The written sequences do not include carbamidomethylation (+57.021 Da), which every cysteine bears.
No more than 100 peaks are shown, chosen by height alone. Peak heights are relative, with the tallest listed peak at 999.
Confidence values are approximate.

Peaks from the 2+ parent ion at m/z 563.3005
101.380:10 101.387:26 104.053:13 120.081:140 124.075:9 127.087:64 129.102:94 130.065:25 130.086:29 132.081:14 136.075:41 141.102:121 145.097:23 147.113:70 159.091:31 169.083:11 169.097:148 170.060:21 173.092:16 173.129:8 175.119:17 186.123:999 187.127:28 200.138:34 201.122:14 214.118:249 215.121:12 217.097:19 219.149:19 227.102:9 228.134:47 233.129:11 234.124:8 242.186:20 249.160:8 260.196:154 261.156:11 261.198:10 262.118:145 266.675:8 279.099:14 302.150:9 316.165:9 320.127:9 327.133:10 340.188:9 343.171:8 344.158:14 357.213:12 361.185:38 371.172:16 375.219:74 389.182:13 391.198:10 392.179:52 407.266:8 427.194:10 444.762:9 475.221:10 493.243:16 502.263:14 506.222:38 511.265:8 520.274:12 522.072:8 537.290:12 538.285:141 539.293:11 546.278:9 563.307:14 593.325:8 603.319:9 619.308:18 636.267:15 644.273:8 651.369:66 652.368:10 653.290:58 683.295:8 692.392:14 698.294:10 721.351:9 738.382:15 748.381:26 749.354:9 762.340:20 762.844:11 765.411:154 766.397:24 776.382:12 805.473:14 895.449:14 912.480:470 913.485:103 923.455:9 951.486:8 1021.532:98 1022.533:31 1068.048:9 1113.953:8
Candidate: NVFNIYDLK [99%]
Calculated mass: 1124.5866 Da | Precursor mass error: -0.1 ppm | Matched intensity: 72% | Observed mass: 1124.586 Da
Labelled peaks:
immonium F: 120.081
y1-H2O+: 129.102
y1-NH3+: 130.086
immonium Y: 136.075
y1+: 147.113
a2+: 186.123
a2+ isotope: 187.127
internal NI-CO: 200.138
b2+: 214.118
b2+ isotope: 215.121
internal NI: 228.134
internal FN-CO: 234.124
y2-H2O+: 242.186
y2+: 260.196
y2+ isotope: 261.198
internal FN: 262.118
internal YD: 279.099
b3-NH3+: 344.158
y3-H2O+: 357.213
b3+: 361.185
y3+: 375.219
internal NIY: 391.198
internal IYD: 392.179
internal NIYD: 506.222
y4-H2O+: 520.274
y4+: 538.285
y4+ isotope: 539.293
y5+: 651.369
y5+ isotope: 652.368
y6-NH3+: 748.381
y6+: 765.411
y7-NH3+: 895.449
y7+: 912.480
y7+ isotope: 913.485

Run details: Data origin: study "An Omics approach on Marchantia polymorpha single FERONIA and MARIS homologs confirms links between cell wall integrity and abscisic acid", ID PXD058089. The sample analysed here came from Marchantia polymorpha. Peptides were generated by digestion with trypsin. Spectra were acquired by HCD fragmentation; the instrument was Q Exactive Plus.